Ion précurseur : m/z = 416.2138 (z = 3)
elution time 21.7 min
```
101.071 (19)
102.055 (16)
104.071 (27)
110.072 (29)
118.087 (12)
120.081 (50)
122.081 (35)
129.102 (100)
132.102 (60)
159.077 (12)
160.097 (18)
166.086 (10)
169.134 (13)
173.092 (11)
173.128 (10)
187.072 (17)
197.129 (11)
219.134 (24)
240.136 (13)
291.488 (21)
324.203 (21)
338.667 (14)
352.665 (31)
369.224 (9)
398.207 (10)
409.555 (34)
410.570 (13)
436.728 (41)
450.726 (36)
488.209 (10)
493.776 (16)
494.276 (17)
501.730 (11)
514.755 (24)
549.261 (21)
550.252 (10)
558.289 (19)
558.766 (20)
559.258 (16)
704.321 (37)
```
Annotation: y1 132.102, y2 219.134, b6 704.321, b6^2 352.665, b8^2 450.726, b9^2 514.755, Imm-Q 101.071, Imm-E 102.055, Imm-H 110.072
Call: REHGSHPVQSL - strong
Chemical formula: C52H83N19O17
Calculated monoisotopic mass: 1245.6214 Da
Intensity explained: 30%
Cleavages seen: 4 of 10
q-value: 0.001
Species: Homo sapiens
Observed mass: 1245.620 Da

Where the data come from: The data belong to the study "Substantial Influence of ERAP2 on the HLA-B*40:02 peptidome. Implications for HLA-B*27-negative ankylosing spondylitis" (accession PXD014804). Sample from Homo sapiens. The sample: strain: HMy2.C1R transfected with HLA-B*40:02; material: B lymphoblastoid cells; extract: HLA class I-bound peptides (W6/32 immunoaffinity, acid elution). The workflow contained no protease digestion step. Acquisition: HCD on Q Exactive.